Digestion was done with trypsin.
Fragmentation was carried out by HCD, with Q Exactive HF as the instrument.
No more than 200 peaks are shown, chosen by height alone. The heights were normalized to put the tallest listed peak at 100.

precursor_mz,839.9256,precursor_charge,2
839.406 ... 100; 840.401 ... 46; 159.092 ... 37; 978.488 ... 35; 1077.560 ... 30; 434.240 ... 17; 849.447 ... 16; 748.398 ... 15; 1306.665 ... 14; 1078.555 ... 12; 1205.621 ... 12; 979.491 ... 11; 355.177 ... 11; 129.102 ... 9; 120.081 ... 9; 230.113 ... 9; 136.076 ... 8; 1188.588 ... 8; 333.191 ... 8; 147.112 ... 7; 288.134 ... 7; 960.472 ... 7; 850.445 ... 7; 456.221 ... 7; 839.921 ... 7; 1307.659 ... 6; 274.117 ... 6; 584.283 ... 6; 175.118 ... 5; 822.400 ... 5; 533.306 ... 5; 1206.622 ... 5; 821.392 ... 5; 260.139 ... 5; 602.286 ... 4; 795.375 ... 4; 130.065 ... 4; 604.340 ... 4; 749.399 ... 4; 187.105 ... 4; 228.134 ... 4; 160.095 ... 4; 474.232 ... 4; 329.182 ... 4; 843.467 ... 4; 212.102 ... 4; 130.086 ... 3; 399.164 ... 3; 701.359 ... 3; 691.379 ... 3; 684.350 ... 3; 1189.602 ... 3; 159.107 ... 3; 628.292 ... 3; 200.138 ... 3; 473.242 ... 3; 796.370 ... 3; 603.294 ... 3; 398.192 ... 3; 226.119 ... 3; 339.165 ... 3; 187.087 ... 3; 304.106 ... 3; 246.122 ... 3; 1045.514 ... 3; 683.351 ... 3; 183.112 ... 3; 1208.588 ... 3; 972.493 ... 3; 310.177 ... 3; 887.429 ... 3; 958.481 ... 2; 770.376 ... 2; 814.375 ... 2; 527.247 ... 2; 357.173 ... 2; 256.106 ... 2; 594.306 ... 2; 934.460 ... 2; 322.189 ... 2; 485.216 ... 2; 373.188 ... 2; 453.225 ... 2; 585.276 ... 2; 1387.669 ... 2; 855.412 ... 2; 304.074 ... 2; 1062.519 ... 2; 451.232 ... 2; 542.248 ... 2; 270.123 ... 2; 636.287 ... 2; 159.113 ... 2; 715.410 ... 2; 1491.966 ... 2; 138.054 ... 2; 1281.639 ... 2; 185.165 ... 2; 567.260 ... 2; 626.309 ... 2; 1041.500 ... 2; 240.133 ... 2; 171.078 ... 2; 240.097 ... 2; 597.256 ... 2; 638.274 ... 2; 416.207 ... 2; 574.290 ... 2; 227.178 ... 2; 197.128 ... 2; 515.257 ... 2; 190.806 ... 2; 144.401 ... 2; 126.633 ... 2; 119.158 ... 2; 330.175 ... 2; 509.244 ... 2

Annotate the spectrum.
159.09  imm(W)
978.49  y9
1077.56  y10
434.24  y3
849.45  y8
748.40  y7
1306.67  y12
1078.56  y10+i
1205.62  y11
979.49  y9+i
355.18  b3-H2O
129.10  y1-H2O
230.11  internal TQ
1188.59  y11-NH3
333.19  y2
147.11  y1
288.13  internal WT
960.47  y9-H2O
850.45  y8+i
456.22  b4-H2O
839.92  p²⁺
1307.66  y12+i
274.12  internal SW
584.28  b5-H2O
533.31  y4
1206.62  y11+i
260.14  internal WT-CO
602.29  b5
604.34  y5
749.40  y7+i
187.11  b2
228.13  internal QV
160.10  imm(W)+i
474.23  b4
329.18  internal TQV
212.10  internal TQ-H2O
130.09  y1-NH3
701.36  b6
691.38  y6
1189.60  y11-NH3+i
200.14  internal QV-CO
603.29  b5+i
246.12  internal SW-CO
683.35  b6-H2O
256.11  internal SW-H2O
594.31  y11-H2O²⁺
373.19  b3
585.28  b5-NH3
270.12  internal WT-H2O
159.11  a2
515.26  internal WTQV

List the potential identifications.
VSWTQVETGSAVTWK
Confidence in the match: 99%
Runners-up: none close

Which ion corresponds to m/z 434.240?
m/z 434.240: y3, the last 3 residues (TWK), charge 1+.

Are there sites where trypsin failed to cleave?
It has none.

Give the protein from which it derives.
Iron-regulated ABC transporter membrane component SufB (SAMN05192540_1272, A0A1H4LEL1, Maribacter dokdonensis), residues 300 to 314.

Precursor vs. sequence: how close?
The error is +0.2 ppm, given a calculated m/z of 839.9254.